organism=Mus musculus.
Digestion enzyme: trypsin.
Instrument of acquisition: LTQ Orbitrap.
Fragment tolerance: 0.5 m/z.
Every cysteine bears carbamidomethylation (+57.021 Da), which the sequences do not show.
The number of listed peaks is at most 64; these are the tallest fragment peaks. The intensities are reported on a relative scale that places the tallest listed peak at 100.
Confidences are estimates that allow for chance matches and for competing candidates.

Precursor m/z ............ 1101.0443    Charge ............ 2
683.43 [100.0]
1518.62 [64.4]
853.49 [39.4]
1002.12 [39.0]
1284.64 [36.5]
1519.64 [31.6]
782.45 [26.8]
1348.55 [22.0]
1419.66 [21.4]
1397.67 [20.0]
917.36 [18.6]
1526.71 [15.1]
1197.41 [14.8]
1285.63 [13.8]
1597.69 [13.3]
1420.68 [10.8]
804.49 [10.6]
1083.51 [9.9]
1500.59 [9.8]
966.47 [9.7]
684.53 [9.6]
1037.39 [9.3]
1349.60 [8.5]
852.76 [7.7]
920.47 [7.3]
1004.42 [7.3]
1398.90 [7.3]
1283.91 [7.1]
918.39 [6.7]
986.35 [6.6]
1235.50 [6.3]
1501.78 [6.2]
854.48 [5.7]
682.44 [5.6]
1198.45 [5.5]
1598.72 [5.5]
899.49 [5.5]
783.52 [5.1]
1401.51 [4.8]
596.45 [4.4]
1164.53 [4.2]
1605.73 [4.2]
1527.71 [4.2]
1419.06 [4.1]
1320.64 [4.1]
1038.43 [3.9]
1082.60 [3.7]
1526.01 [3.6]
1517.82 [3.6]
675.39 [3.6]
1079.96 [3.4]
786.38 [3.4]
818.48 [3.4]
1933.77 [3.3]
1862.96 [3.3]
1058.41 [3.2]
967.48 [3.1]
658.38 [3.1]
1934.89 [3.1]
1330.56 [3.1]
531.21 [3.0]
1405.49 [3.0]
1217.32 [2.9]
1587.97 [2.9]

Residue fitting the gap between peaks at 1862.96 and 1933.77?
The match is alanine (A): gap 70.81, residue mass 71.04.

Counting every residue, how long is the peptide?
Residues: 22.

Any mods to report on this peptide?
Yes. Modification list: a heavy SILAC label on K22.

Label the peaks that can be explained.
683.43: y(6)
1518.62: b(16)
853.49: y(8)
1002.12: y(20)++
1284.64: y(12)
1519.64: b(16) 13C
782.45: y(7)
1348.55: b(14)
1419.66: b(15)
1397.67: y(13)
917.36: b(10)
1526.71: y(14)
1197.41: y(11)
1285.63: y(12) 13C
1597.69: y(15)
1420.68: b(15) 13C
804.49: b(9)
1500.59: b(16)-H2O
966.47: y(9)
684.53: y(6) 13C
1037.39: y(10)
1349.60: b(14) 13C
920.47: y(19)++
1004.42: b(11)
918.39: b(10) 13C
986.35: b(11)-H2O
1235.50: b(13)
1501.78: b(16)-H2O 13C
854.48: y(8) 13C
1198.45: y(11) 13C
1598.72: y(15) 13C
899.49: b(10)-H2O
783.52: y(7) 13C
1401.51: b(15)-H2O
596.45: y(5)
1164.53: b(12)
1605.73: b(17)
1527.71: y(14) 13C
1320.64: a(14)
1038.43: y(10) 13C
675.39: b(8)
786.38: b(9)-H2O
1933.77: b(20)
1862.96: b(19)
967.48: y(9) 13C
1934.89: b(20) 13C
1330.56: b(14)-H2O

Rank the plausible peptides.
VVYGGGAAEISCALAVSQEADK[Label:13C(6)] (99%)